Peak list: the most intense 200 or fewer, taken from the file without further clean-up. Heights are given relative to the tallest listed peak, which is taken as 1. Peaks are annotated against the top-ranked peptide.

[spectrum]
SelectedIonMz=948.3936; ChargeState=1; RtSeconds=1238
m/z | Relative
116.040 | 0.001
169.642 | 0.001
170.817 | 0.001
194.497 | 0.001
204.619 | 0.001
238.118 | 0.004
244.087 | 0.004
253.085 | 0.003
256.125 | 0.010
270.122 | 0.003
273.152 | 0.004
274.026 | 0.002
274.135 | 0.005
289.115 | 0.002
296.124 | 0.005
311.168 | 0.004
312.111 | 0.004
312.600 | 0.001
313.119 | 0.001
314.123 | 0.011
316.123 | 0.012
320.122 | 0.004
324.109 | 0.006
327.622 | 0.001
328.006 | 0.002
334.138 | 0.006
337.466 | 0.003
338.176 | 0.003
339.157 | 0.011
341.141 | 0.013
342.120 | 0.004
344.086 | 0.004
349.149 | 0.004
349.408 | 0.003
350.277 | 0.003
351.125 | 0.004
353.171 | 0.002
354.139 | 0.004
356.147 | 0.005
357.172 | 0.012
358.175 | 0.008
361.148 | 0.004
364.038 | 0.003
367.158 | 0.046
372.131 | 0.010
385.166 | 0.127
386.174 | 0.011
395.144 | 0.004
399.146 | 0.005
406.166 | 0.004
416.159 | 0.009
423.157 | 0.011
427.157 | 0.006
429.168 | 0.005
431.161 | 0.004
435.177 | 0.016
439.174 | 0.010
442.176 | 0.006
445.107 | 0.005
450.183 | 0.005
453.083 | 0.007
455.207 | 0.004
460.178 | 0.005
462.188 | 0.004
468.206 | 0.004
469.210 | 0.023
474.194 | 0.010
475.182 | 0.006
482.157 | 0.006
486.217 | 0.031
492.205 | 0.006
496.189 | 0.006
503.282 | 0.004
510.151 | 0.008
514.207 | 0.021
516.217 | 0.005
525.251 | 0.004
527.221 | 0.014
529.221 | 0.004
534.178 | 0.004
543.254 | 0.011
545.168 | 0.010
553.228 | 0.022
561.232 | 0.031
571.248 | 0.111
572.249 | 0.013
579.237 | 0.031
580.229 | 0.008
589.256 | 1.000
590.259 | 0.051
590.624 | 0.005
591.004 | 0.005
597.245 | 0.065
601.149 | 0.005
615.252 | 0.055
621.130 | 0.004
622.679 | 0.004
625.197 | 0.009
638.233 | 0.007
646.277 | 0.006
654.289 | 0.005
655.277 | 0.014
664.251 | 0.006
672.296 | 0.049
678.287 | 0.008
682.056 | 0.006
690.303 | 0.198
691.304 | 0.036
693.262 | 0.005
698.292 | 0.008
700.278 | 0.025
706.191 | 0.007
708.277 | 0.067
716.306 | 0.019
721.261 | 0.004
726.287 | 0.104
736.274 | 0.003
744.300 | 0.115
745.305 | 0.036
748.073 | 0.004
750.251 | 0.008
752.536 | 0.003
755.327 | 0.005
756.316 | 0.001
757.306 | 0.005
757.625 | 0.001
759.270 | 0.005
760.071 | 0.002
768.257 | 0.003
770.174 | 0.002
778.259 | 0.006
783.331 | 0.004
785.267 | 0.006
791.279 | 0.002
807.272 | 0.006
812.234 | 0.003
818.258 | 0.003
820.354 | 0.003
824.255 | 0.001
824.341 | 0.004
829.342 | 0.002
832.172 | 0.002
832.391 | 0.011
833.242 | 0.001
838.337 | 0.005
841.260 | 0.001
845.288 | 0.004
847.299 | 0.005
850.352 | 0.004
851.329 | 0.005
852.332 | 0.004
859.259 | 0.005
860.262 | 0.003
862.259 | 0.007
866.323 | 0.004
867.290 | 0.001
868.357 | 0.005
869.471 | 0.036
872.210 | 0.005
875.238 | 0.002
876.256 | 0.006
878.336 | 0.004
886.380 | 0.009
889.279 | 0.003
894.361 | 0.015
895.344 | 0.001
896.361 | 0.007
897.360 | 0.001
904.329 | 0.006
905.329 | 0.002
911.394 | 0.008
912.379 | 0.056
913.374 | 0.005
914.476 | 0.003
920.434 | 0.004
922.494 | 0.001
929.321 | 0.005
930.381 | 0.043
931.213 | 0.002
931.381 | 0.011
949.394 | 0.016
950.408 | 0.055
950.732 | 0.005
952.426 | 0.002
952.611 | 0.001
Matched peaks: y2 = 334.138 | y3 = 435.177 | y4 = 492.205 | y5 = 589.256 | y6 = 690.303 | b5 = 514.207 | b6 = 615.252 | b7 = 744.300 | y2-H2O = 316.123 | y4-H2O = 474.194 | y5-H2O = 571.248 | y6-H2O = 672.296 | b4-H2O = 439.174 | b5-H2O = 496.189 | b6-H2O = 597.245 | b7-H2O = 726.287 | a5 = 486.217 | a7 = 716.306 | precursor-H2O = 930.381 | internal TPG-H2O = 238.118 | internal TPG = 256.125 | internal TPGT = 357.172 | internal ETPG = 385.166 | internal ETPG iso1 = 386.174 | y5-H2O iso1 = 572.249 | y5 iso1 = 590.259 | y6 iso1 = 691.304 | b7 iso1 = 745.305 | precursor-H2O iso1 = 931.381
Peptide: EETPGTEW
Conf.: firm, 99%
PTMs: none
Molecular formula: C41H57N9O17
Theoretical neutral mass: 947.3872 Da
Precursor error: -1.0 ppm
Share of listed intensity explained: 67%
Cleavages seen: 6 of 7
Species: Homo sapiens
Order taken from the database: none

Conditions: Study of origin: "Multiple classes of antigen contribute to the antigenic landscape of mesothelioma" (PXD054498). The sample was prepared from Homo sapiens. Experimental condition: material: pleural effusion cells; clinical group: epithelioid malignant pleural mesothelioma; extract: HLA class I peptides (W6/32 immunoprecipitation). Note that the peptides were measured with no protease digestion. Acquisition was done on Bruker Daltonics timsTOF series.